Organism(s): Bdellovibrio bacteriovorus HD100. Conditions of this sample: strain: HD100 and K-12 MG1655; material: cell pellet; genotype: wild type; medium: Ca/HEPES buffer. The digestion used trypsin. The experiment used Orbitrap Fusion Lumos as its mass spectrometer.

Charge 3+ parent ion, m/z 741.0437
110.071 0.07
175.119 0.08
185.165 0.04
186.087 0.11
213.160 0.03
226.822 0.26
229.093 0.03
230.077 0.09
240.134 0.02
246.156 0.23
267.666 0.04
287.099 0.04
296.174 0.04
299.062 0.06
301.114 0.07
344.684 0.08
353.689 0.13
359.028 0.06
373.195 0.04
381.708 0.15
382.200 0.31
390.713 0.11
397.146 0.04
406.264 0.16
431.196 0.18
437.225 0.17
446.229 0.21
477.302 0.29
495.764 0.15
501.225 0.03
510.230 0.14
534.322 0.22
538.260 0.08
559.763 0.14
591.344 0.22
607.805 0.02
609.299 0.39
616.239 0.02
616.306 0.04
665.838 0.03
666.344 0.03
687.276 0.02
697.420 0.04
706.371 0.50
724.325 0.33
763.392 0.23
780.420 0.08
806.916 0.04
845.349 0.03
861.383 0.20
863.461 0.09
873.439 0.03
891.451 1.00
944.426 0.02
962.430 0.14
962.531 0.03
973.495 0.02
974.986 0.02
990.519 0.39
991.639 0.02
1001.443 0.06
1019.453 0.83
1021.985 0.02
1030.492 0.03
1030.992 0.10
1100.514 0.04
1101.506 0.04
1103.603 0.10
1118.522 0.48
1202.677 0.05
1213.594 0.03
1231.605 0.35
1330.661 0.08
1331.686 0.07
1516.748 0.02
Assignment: (tmtpro)-TAGGDGQVLVGTHDAYEAR, probability 0.99
PTMs: a TMTpro tag on the N-terminus | Monoisotopic mass: 2220.1096 Da | Precursor mass error: -0.1 ppm | Cleavages seen: 17 of 18 | Species: Bdellovibrio bacteriovorus | Order not shown by the fragments: Y16-E17
Peak annotations: Imm-H 110.071, y1 175.119, internal-VL-28 185.165, internal-GQ 186.087, internal-VL 213.160, internal-GGD 230.077, y2 246.156, internal-GGDG 287.099, internal-DGQ 301.114, b1 406.264, y7(2+) 431.196, b2 477.302, y9-18(2+) 501.225, y9(2+) 510.230, b3 534.322, y4 538.260, y10(2+) 559.763, b4 591.344, y5 609.299, y11(2+) 616.306, y12(2+) 665.838, y12(2+) 13C 666.344, b5 706.371, y6 724.325, b6 763.392, b14(2+) 806.916, y7 861.383, b7-18 873.439, b7 891.451, y8-18 944.426, y8 962.430, b8-17 973.495, b8 990.519, y9-18 1001.443, y9 1019.453, y10-18 1100.514, y10-17 1101.506, b9 1103.603, y10 1118.522, b10 1202.677, y11-18 1213.594, y11 1231.605, y12 1330.661